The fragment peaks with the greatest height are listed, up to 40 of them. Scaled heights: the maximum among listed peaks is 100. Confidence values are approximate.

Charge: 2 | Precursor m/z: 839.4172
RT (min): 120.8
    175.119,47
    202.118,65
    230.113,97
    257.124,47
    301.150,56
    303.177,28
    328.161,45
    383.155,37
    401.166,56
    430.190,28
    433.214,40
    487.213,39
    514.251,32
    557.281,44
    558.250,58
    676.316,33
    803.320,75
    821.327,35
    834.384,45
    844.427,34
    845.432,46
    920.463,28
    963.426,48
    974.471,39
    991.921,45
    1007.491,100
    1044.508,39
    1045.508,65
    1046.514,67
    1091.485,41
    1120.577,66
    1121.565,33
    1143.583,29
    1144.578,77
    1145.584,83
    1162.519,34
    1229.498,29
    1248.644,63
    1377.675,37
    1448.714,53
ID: [Carbamidomethyl]-TAAEGAISSYIHTGSR, probability 0.75; or another sequence or form, probability 0.25
Neutral mass: 1676.820 Da
Annotated peaks: 175.119 = y1, 557.281 = y5, 920.463 = y8, 1007.491 = y9, 1120.577 = y10, 1248.644 = y12, 1377.675 = y13, 1448.714 = y14, 230.113 = b2, 301.150 = b3, 430.190 = b4, 487.213 = b5, 558.250 = b6, 1121.565 = b11, 202.118 = a2

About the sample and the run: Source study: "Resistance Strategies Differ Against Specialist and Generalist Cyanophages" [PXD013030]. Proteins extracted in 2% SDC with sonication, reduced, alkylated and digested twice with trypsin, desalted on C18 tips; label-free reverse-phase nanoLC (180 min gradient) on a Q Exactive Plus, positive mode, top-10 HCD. Sample details: organism: Synechococcus; treatment: cyanophage infection. Proteolytic enzyme: trypsin. The spectra were recorded with HCD fragmentation.